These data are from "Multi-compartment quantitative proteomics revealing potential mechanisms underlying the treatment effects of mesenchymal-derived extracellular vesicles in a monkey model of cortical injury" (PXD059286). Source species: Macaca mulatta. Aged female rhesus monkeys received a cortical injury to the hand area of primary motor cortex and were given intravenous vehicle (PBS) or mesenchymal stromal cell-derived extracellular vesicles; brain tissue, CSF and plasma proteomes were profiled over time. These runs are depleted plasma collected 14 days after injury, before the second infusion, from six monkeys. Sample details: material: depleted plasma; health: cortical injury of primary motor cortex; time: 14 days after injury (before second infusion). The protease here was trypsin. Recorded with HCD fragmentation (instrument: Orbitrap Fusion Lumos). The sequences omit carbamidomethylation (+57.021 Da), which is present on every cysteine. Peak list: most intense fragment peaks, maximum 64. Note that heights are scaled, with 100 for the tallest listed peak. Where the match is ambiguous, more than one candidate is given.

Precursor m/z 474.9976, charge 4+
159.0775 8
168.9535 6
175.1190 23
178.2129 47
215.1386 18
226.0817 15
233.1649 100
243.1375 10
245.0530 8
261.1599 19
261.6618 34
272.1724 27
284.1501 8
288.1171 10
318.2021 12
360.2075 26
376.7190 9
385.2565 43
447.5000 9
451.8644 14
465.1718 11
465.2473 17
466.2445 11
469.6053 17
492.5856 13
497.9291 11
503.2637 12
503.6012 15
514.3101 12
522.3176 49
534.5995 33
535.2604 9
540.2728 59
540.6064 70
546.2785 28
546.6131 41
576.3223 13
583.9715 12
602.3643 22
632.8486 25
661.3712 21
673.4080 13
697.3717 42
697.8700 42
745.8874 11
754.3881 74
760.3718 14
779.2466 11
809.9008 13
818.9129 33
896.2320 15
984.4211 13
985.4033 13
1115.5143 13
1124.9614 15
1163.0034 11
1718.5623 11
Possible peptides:
  FLENENSRSANLHLPR (almost certain)
Modified residues: none; Formula: C81H129N27O26; Theoretical neutral mass: 1895.9602 Da; Bonds covered: 10 of 15; Measured neutral mass: 1895.961 Da
Fragment matches:
159.0775	internal SA
175.1190	y1
233.1649	a2
261.1599	b2
261.6618	y4++
272.1724	y2
318.2021	y5++
385.2565	y3
465.2473	y12+++
503.2637	y13+++
503.6012	y13+++ isotope
522.3176	y4
546.2785	y14+++
546.6131	y14+++ isotope
583.9715	y15+++
632.8486	y11++
697.3717	y12++
697.8700	y12++ isotope
754.3881	y13++
809.9008	y14-H2O++
818.9129	y14++